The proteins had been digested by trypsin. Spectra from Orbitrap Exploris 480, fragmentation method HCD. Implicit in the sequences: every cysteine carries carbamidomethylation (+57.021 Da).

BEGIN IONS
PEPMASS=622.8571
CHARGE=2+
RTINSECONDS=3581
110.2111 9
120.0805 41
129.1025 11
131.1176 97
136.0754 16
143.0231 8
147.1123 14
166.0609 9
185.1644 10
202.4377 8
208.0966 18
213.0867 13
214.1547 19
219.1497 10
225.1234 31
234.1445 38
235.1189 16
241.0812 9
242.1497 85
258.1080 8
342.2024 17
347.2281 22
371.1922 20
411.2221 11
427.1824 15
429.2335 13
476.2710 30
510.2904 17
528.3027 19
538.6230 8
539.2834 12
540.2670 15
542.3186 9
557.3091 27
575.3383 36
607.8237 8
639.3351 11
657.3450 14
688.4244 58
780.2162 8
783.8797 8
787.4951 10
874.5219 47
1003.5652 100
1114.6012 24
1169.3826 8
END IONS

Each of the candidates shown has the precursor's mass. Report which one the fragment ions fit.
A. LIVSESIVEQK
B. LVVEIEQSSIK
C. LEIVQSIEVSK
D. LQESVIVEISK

D
The number of matched b and y ions is 2 for A, 2 for B, 3 for C and 11 for D.

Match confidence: 0.99
Fragment assignments: 129.10 is y1-H2O | 147.11 is y1 | 214.15 is a2 | 225.12 is b2-NH3 | 234.14 is y2 | 242.15 is b2 | 258.11 is int. QE | 342.20 is int. IVE | 347.23 is y3 | 371.19 is b3 | 429.23 is int. ESVI | 476.27 is y4 | 539.28 is b5-H2O | 540.27 is b5-NH3 | 557.31 is y10-H2O++ | 575.34 is y5 | 688.42 is y6 | 787.50 is y7 | 874.52 is y8 | 1003.57 is y9 | 1114.60 is y10-NH3